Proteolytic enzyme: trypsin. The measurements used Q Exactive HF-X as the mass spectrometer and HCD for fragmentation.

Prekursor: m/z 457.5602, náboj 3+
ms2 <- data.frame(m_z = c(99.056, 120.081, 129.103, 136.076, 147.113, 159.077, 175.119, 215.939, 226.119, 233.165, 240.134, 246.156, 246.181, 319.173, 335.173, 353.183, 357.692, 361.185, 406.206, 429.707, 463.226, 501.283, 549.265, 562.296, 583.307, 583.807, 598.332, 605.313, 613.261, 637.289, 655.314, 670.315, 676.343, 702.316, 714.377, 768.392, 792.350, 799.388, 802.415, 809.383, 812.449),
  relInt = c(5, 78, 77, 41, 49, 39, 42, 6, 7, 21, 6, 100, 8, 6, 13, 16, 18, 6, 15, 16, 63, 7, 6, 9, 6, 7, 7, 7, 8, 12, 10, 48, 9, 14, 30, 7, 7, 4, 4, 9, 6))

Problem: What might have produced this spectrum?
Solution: PGPTPSGTNVGSSGR - 0.99

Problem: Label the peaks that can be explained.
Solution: y(1) at 175.119, y(3) at 319.173, b(4)-H2O at 335.173, b(4) at 353.183, y(4) at 406.206, y(5) at 463.226, y(6) at 562.296, y(7) at 676.343, b(9)-NH3 at 792.350, b(9) at 809.383